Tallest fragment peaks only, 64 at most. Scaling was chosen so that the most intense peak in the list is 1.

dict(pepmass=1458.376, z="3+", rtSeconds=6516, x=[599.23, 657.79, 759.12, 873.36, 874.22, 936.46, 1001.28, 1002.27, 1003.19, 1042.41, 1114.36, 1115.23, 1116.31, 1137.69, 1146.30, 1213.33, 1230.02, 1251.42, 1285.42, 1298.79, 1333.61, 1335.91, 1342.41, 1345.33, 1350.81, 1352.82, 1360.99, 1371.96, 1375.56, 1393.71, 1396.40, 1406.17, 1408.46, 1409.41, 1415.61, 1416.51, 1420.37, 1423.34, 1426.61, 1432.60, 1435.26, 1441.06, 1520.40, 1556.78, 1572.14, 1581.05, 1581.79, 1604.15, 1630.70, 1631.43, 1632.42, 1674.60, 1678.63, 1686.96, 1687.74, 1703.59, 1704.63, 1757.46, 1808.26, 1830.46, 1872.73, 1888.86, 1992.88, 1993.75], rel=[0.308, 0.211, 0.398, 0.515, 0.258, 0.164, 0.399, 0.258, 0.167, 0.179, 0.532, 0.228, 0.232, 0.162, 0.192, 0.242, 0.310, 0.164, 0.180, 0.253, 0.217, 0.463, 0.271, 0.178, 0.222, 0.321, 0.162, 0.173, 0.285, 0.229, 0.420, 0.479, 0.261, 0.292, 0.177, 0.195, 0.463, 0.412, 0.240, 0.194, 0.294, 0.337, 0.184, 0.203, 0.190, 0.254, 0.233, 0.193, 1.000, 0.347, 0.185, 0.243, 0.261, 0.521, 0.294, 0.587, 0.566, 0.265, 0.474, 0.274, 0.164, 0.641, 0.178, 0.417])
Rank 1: no peptide assigned
Neutral mass: 4372.106 Da

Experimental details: Sample conditions: material: liver. The proteins were cleaved with trypsin. Note that fragmentation was by CID. MS2 resolution: low (0.5 m/z tolerance).